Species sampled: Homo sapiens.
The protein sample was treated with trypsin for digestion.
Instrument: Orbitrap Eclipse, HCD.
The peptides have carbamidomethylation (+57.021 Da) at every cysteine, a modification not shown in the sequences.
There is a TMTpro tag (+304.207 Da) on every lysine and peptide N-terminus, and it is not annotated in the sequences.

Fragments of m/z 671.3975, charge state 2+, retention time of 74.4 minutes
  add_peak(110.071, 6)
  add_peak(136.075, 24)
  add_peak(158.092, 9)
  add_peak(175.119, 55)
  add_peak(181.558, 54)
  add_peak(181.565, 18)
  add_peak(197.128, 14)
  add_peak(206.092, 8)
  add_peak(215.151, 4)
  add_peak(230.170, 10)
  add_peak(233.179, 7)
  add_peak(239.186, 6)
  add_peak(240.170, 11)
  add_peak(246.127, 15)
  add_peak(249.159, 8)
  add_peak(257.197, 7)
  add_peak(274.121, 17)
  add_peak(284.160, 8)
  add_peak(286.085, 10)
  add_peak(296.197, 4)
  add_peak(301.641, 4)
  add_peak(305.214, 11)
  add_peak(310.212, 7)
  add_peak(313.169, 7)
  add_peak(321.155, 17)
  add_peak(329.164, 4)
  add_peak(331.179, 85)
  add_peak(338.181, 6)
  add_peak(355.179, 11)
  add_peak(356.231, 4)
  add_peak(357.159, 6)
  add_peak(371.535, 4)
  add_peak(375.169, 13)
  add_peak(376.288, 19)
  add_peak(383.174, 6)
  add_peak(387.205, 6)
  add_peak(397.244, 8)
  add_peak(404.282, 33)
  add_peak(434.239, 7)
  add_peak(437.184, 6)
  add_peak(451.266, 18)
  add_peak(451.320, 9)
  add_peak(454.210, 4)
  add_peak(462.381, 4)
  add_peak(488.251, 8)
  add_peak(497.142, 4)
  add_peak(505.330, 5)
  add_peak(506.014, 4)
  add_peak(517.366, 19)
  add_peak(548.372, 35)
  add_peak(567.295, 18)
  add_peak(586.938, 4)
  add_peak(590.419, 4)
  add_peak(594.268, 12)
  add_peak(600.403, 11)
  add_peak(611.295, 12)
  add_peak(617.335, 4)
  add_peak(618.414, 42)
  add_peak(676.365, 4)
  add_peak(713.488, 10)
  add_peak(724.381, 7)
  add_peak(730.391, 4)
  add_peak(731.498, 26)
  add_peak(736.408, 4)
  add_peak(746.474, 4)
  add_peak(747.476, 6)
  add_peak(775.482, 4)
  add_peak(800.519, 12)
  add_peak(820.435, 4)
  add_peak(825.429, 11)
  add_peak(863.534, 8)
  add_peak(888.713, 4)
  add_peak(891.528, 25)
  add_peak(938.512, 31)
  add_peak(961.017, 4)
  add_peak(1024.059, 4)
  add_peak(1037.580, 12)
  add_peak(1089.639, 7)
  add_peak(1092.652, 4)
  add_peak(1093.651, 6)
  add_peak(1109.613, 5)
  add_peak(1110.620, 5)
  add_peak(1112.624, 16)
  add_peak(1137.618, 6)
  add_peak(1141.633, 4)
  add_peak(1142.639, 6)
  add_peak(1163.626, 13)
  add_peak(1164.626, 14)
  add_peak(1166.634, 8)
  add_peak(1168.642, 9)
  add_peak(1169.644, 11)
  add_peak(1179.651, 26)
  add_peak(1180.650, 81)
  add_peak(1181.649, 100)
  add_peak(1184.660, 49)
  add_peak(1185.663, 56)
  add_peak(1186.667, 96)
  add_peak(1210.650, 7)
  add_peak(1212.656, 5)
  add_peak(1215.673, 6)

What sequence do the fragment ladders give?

A neutral mass of 1340.780 Da follows from the precursor at m/z 671.3975 with charge 2+.

From the C-terminus, the y series, with water plus one proton (19.018) as its origin:
y1 175.119: +156.101 = R
y2 338.181: +163.062 = Y
y3 451.266: +113.085 = L/I
y4 611.295: +160.029 = C(+57.02)
y5 724.381: +113.086 = L/I
y6 825.429: +101.048 = T
y7 938.512: +113.083 = L/I
Last y -> MH+ (whole peptide): 403.28 = V with the terminal +304.21

Take a proton (1.007) as the start and read the b series from the N-terminus:
b1 404.282: +403.275 = V with the terminal +304.21
b2 517.366: +113.084 = L/I
b3 618.414: +101.048 = T
b4 731.498: +113.084 = L/I
b5 891.528: +160.030 = C(+57.02)
What is left from the last b ion to MH+ less water: 432.25 = unidentified residues

The matched sequence, VITLCLYR, has a theoretical mass of 1340.781 Da. The steps do not tell L from I, so the letters chosen there are not shown by the ladders.

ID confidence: 0.99
Fragment ions: y1 = 175.119 | b3 = 618.414 | b1 = 404.282 | y7 = 938.512 | b4 = 731.498 | b5 = 891.528 | immonium Y = 136.075 | b2 = 517.366 | a1 = 376.288 | y3 = 451.266 | y2-NH3 = 321.155 | internal-TLC = 375.169 | y4 = 611.295 | y4-NH3 = 594.268 | intact tag = 305.214 | y6 = 825.429 | b3-H2O = 600.403 | b4-H2O = 713.488 | y1-NH3 = 158.092 | internal-ITLC = 488.251 | a5 = 863.534 | y3-NH3 = 434.239 | y5 = 724.381 | y2 = 338.181 | internal-TLC-H2O = 357.159 | internal-LCL = 387.205 | internal-CLY = 437.184 | a3 = 590.419